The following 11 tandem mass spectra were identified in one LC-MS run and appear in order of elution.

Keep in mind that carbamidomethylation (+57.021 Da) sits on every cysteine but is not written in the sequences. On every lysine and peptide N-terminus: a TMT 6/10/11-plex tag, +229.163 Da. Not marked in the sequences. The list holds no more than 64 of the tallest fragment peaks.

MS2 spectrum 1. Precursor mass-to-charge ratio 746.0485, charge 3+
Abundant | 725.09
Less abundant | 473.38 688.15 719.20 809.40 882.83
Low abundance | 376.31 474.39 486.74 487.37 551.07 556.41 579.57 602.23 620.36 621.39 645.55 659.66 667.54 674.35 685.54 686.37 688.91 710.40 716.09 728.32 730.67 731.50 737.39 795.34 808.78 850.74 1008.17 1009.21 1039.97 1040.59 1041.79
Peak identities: y2 (473.38), y3 (620.36), b9++ (659.66), b12++ (808.78), b13++ (882.83), y2 M+1 (474.39), y3 M+1 (621.39)
Best candidate: RPVTCEQGCGLEM[Oxidation]PK
Conf.: very high
Calculated monoisotopic mass: 2235.1216 Da

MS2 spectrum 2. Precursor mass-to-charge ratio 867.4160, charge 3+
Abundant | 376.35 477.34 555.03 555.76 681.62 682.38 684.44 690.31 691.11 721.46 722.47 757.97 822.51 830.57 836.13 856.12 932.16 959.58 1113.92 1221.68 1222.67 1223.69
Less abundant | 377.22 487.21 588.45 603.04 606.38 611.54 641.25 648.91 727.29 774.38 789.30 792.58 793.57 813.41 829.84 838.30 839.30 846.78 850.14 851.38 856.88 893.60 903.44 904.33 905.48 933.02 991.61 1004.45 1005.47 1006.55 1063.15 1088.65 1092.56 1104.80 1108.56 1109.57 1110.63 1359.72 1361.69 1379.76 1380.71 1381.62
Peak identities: y1 (376.35), y2 (477.34), y3 (606.38), y4 (721.46), y5 (792.58), y6 (893.60), y10 (1379.76), y10++ (690.31), b7 (1108.56), b7++ (555.03), b8 (1221.68), b11++ (789.30), y3-H2O (588.45), y5-H2O (774.38), y7-H2O (1006.55), y1 M+1 (377.22), y4 M+1 (722.47), y5 M+1 (793.57), y10 M+1 (1380.71)
Best candidate: TCIM[Oxidation]NNEIPEEMTADETK
Conf.: high
Calculated monoisotopic mass: 2599.2221 Da

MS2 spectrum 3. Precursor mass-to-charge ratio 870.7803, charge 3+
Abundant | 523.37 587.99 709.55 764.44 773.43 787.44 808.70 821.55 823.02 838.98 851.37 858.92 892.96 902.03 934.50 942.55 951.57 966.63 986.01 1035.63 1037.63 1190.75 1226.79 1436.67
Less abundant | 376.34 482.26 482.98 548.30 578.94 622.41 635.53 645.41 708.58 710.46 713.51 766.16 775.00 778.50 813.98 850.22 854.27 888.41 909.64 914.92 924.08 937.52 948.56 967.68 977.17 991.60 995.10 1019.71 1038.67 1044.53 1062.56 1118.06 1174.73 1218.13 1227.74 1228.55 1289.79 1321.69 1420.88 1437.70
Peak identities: y1 (376.34), y2 (523.37), y3 (622.41), y4 (709.55), y5 (808.70), y6 (909.64), y7 (966.63), y8 (1037.63), y9 (1174.73), y9++ (587.99), y10 (1289.79), y10++ (645.41), y11 (1420.88), y12++ (775.00), y14++ (838.98), y16++ (924.08), b4 (548.30), b5 (635.53), b6 (764.44), b7 (821.55), b8 (934.50), b9 (991.60), b10 (1062.56), b11 (1190.75), b12 (1321.69), b13 (1436.67), b14++ (787.44), b15++ (823.02), b16++ (851.37), b17++ (902.03), b18++ (951.57), b19++ (995.10), b21++ (1118.06), y7-H2O (948.56), y8-H2O (1019.71), y12-H2O++ (766.16), y16-H2O++ (914.92), b14-H2O++ (778.50), b15-H2O++ (813.98), b17-H2O++ (892.96), b18-H2O++ (942.55), b19-H2O++ (986.01), b20-H2O++ (1035.63), b20++ or b10-H2O (1044.53), y4 M+1 (710.46), y7 M+1 (967.68), y8 M+1 (1038.67), b13 M+1 (1437.70)
Best candidate: GSSSSEGLGAQMDHAGTVSVFK
Conf.: very high
Calculated monoisotopic mass: 2609.3161 Da

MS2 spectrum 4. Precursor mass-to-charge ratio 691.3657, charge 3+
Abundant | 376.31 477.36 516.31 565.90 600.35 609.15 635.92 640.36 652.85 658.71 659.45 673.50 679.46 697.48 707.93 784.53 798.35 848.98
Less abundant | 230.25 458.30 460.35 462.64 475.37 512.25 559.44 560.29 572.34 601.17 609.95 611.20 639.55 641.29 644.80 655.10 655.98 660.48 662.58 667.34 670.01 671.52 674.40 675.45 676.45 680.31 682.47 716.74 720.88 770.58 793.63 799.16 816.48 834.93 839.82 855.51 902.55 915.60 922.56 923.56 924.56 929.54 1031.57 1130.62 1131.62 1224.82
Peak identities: y1 (376.31), y2 (477.36), y3 (640.36), y4 (697.48), y5 (784.53), y6 (855.51), b6 (902.55), b7 (1031.57), b7++ (516.31), b8 (1130.62), b8++ (565.90), b10++ (644.80), b13++ (798.35), b14++ (848.98), y2-NH3 (460.35), y7-H2O (924.56), y8-H2O++ (512.25), b9-H2O++ (600.35), b12-H2O++ (707.93), b11-H2O++ or y4-H2O (679.46), y3 M+1 (641.29), b8 M+1 (1131.62)
Best candidate: EDTLDVEVSASGYTK
Conf.: very high
Calculated monoisotopic mass: 2071.0727 Da

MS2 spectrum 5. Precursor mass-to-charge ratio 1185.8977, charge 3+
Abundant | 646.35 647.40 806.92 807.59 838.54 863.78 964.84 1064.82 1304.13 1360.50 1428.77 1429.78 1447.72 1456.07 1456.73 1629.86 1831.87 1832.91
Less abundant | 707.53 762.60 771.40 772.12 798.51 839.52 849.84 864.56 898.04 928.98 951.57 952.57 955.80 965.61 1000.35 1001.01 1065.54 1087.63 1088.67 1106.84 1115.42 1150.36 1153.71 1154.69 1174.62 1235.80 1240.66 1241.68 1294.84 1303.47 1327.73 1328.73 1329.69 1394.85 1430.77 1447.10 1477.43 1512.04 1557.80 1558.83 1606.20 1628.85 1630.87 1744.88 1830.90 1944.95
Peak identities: y8 (838.54), y9 (951.57), y11 (1153.71), y12 (1240.66), y13 (1327.73), y14 (1428.77), y15 (1557.80), y16 (1628.85), y18 (1830.90), y28++ (1456.07), b4 (646.35), b8 (1087.63), b9 (1174.62), b12++ (771.40), b13++ (806.92), b14++ (863.78), b16++ (964.84), b17++ (1000.35), b18++ (1064.82), b19++ (1115.42), b23++ (1303.47), b15-H2O++ (898.04), b27-NH3++ (1512.04), b4 M+1 (647.40), y8 M+1 (839.52), y9 M+1 (952.57), b8 M+1 (1088.67), y11 M+1 (1154.69), y15 M+1 (1558.83)
Best candidate: SLTDPSQESHTEAISDAETSSSDISFSGIATR
Conf.: high
Calculated monoisotopic mass: 3554.6699 Da

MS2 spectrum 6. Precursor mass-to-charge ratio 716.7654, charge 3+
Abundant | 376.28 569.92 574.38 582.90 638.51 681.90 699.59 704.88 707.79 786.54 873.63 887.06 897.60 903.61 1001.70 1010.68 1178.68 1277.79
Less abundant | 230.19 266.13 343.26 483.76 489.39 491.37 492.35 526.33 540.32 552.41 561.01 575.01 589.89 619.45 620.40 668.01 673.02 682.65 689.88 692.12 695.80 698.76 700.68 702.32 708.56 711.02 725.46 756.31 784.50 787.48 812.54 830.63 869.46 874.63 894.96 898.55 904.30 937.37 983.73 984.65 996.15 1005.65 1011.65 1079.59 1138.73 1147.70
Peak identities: y1 (376.28), y2 (489.39), y4 (699.59), y5 (786.54), y6 (873.63), y7 (1001.70), y8 (1138.73), y8++ (569.92), y14++ (903.61), b1 (343.26), b5 (784.50), b6 (897.60), b7 (1010.68), b8 (1147.70), b8++ (574.38), b9++ (638.51), b10++ (681.90), b11++ (725.46), b13++ (830.63), b14++ (887.06), y7-H2O (983.73), y7-NH3 (984.65), y8-H2O++ (561.01), b10-H2O++ (673.02), p-H2O+++ (711.02), y4 M+1 (700.68), y5 M+1 (787.48), y6 M+1 (874.63), b6 M+1 (898.55), b7 M+1 (1011.65)
Best candidate: IPNTELIHQSSPLLK
Conf.: very high
Calculated monoisotopic mass: 2147.2720 Da

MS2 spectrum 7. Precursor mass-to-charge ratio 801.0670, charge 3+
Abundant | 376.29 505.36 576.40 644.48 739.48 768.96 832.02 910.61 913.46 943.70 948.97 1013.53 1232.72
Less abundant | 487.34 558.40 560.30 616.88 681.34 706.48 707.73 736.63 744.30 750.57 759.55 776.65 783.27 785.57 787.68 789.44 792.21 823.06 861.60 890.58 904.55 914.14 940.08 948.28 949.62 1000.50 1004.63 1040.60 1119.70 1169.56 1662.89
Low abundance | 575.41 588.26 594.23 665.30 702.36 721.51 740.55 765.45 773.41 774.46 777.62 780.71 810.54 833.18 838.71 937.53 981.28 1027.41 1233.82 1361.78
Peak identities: y1 (376.29), y2 (505.36), y3 (576.40), y4 (739.48), y5 (810.54), y7 (1040.60), y8 (1169.56), b4 (644.48), b5 (759.55), b6 (890.58), b7 (1004.63), b8 (1119.70), b8++ (560.30), b9 (1232.72), b9++ (616.88), b10 (1361.78), b10++ (681.34), b13 (1662.89), b13++ (832.02), b14++ (913.46), b15++ (948.97), b16++ (1013.53), y2-H2O (487.34), y3-H2O (558.40), y4-H2O (721.51), b13-H2O++ (823.06), b14-H2O++ (904.55), b15-H2O++ (940.08), y4 M+1 (740.55), b9 M+1 (1233.82)
Best candidate: TSLIDMNDIEDDAYAEK
Conf.: very high
Calculated monoisotopic mass: 2400.1772 Da

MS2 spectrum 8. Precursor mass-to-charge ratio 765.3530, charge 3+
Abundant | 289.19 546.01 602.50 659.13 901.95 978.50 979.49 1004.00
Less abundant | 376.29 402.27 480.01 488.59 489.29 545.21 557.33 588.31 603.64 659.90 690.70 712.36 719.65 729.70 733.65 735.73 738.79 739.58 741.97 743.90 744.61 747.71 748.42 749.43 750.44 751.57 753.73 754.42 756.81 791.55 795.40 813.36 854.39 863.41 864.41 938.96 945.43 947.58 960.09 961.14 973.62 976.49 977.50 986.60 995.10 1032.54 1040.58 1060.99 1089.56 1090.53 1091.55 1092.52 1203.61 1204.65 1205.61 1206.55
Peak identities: y3 (289.19), y4 (402.27), y5 (588.31), y6 (748.42), y7 (863.41), y8 (978.50), y15++ (901.95), b4 (712.36), b5 (813.36), b6 (976.49), b7 (1089.56), b8 (1203.61), b8++ (602.50), b9++ (659.13), b5-H2O (795.40), y7 M+1 (864.41), y8 M+1 (979.49)
Best candidate: DM[Oxidation]GYTYLNIDDCWIGGR
Conf.: very high
Calculated monoisotopic mass: 2293.0346 Da

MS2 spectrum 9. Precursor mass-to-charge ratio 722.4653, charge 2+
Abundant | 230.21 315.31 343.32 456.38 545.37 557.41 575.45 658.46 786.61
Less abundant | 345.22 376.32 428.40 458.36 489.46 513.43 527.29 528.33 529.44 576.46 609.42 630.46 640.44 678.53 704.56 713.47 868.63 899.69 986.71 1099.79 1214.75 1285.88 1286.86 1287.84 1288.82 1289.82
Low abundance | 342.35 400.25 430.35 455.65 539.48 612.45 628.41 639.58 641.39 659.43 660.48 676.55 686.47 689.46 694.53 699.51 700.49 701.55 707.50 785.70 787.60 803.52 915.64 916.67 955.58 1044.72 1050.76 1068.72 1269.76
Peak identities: y1 (376.32), y2 (489.46), y3 (576.46), y4 (689.46), y5 (786.61), y6 (899.69), y7 (986.71), y8 (1099.79), b1 (345.22), b2 (458.36), b3 (545.37), b4 (658.46), b6 (868.63), b7 (955.58), b8 (1068.72), b3-H2O (527.29), b4-H2O (640.44), b8-H2O (1050.76), a2 (430.35), a4 (630.46), p-H2O++ (713.47), b4-H2O M+1 (641.39), b4 M+1 (659.43), y5 M+1 (787.60)
Best candidate: DLSIPLSIK
Conf.: very high
Calculated monoisotopic mass: 1442.9114 Da

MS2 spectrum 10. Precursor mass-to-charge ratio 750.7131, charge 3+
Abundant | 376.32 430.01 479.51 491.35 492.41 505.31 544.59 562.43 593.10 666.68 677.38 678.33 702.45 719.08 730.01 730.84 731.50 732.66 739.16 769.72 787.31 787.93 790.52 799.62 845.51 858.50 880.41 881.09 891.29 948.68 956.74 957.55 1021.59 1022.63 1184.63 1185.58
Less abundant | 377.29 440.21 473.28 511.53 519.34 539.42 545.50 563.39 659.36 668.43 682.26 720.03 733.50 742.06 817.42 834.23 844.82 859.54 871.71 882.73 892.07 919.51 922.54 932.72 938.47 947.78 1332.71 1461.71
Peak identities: y1 (376.32), y2 (491.35), y3 (562.43), y4 (677.38), y5 (790.52), y6 (919.51), b6 (922.54), b7 (1021.59), b7++ (511.53), b8 (1184.63), b8++ (593.10), b9++ (666.68), b10++ (730.84), b11++ (787.31), b12++ (844.82), y2-H2O (473.28), y4-H2O (659.36), b13++ or y13++ (880.41), y1 M+1 (377.29), y3 M+1 (563.39), y4 M+1 (678.33)
Best candidate: YVDEGEVYFELDADK
Conf.: very high
Calculated monoisotopic mass: 2249.1145 Da

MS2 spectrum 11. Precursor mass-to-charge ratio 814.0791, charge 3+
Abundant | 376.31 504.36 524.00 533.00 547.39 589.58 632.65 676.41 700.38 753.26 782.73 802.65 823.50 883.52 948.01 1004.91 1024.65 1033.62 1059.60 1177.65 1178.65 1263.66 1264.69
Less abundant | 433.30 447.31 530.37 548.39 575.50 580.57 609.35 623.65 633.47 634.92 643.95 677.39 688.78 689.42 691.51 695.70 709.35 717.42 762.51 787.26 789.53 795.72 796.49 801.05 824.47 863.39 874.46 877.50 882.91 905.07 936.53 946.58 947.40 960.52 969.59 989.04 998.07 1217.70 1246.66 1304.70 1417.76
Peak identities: y1 (376.31), y2 (433.30), y3 (547.39), y4 (676.41), y5 (823.50), y6 (936.53), y9 (1263.66), y9++ (632.65), y10++ (688.78), y12++ (789.53), b7++ (533.00), b8 (1177.65), b8++ (589.58), b10++ (695.70), b11++ (753.26), b13++ (882.91), b14++ (947.40), b15++ (1004.91), y3-NH3 (530.37), b8-H2O++ (580.57), b5 or y13++ (863.39), y3 M+1 (548.39), y4 M+1 (677.39), y5 M+1 (824.47), b8 M+1 (1178.65)
Best candidate: DHSFFSNLPDDIFENGK
Conf.: very high
Calculated monoisotopic mass: 2439.2112 Da

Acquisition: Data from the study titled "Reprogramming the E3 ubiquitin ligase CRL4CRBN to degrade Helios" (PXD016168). organism=Homo sapiens. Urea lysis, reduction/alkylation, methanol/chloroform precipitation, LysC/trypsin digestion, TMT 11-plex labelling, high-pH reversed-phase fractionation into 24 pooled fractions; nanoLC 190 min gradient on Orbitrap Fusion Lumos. Recorded for this sample: run type: fraction series; strain: Jurkat; material: cells; health: T-cell acute lymphoblastic leukemia cell line; time: 4 hours; tmt channels: vehicle (DMSO) x3, ALV1 1 µM, ALV2 1 µM; fraction: 10. Cleavage enzyme: trypsin. For these measurements the instrument was Orbitrap Fusion Lumos and fragmentation was done by CID. Fragment m/z values are accurate only to about 0.5.